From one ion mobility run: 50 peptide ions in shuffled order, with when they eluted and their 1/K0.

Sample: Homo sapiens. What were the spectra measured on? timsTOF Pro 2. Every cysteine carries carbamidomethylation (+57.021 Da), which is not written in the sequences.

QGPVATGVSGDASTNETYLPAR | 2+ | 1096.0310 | 58.7 min | 1.204
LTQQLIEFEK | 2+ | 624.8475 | 62.7 min | 0.967
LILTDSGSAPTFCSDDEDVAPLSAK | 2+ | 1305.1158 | 79.9 min | 1.333
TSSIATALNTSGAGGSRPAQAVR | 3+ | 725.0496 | 49.8 min | 1.025
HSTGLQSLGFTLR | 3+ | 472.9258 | 64.8 min | 0.839
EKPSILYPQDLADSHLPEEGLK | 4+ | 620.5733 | 72.3 min | 0.933
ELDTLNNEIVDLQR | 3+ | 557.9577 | 74.5 min | 0.850
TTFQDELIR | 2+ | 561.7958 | 59.1 min | 0.910
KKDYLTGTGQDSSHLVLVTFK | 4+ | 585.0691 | 61.2 min | 0.924
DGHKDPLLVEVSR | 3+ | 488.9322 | 49.7 min | 0.823
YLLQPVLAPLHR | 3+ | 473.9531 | 73.8 min | 0.838
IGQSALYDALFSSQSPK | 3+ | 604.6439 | 80.9 min | 0.912
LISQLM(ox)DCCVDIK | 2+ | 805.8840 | 62.9 min | 1.074
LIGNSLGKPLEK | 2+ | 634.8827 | 46.1 min | 1.018
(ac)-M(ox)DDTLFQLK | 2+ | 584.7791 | 79.3 min | 0.937
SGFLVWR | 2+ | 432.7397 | 69.6 min | 0.788
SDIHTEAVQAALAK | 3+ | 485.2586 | 49.7 min | 0.815
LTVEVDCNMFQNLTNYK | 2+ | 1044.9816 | 86.3 min | 1.233
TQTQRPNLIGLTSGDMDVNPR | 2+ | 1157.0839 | 65.9 min | 1.243
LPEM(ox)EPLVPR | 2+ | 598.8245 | 55.3 min | 0.945
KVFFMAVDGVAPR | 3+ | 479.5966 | 67.2 min | 0.824
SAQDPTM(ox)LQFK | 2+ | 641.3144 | 51.2 min | 0.953
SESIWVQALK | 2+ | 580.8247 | 68.0 min | 0.912
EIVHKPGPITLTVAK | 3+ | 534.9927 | 51.1 min | 0.940
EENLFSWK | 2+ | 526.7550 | 67.9 min | 0.862
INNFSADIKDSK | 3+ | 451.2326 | 39.4 min | 0.772
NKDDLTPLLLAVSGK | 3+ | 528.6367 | 79.2 min | 0.861
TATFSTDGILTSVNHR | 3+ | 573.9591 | 63.0 min | 0.893
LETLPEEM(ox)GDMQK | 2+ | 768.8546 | 55.5 min | 1.049
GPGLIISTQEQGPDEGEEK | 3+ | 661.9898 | 58.1 min | 0.924
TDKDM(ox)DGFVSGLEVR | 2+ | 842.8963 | 58.4 min | 1.086
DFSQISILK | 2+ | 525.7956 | 73.8 min | 0.869
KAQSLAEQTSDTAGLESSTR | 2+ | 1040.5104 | 42.1 min | 1.202
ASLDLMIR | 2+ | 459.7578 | 64.3 min | 0.844
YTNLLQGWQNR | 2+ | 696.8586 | 67.4 min | 0.992
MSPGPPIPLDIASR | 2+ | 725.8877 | 76.9 min | 1.007
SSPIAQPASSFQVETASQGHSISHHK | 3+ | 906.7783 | 46.9 min | 1.094
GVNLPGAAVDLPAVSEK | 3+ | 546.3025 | 75.5 min | 0.906
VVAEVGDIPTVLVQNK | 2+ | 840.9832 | 77.3 min | 1.092
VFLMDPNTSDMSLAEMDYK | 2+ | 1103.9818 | 88.4 min | 1.248
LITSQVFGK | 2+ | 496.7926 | 56.9 min | 0.862
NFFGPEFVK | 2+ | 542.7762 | 69.9 min | 0.880
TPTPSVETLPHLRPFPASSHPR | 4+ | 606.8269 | 59.3 min | 0.941
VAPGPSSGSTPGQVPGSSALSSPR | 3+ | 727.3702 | 54.6 min | 1.022
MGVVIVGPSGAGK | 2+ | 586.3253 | 56.6 min | 0.931
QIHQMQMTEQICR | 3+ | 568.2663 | 43.9 min | 0.825
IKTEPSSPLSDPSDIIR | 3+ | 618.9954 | 62.5 min | 0.863
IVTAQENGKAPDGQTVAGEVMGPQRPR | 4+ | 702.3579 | 53.1 min | 1.023
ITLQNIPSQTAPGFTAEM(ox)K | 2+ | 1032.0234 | 68.8 min | 1.205
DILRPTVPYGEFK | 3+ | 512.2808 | 69.2 min | 0.822